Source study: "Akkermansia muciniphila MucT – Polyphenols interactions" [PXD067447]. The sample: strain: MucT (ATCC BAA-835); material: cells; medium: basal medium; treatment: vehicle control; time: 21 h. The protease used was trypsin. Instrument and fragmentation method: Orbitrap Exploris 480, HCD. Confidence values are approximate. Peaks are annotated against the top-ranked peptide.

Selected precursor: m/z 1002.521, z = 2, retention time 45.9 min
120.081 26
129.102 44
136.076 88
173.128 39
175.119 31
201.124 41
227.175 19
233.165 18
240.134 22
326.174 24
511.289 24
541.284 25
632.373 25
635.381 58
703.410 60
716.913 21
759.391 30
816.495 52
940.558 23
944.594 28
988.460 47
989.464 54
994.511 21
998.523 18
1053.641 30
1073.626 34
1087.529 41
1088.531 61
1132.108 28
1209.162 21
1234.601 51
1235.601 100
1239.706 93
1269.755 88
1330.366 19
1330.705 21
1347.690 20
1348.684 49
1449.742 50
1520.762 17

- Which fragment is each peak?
  y1: 175.119
y5: 541.284
y7: 759.391
y9: 988.460
y10: 1087.529
y11: 1234.601
y12: 1347.690
b2: 201.124
b15: 1520.762
a2: 173.128
imm(F): 120.081
y9+i: 989.464

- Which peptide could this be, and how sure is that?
  SLLGNATLFVNDAFGTAHR
Assignment confidence: secure, 99%

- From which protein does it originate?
  Phosphoglycerate kinase (pgk, B2UKW8), residues 133 to 151.

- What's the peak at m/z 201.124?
  m/z 201.124 is due to b2, that is, the first 2 residues (SL), charge 1+.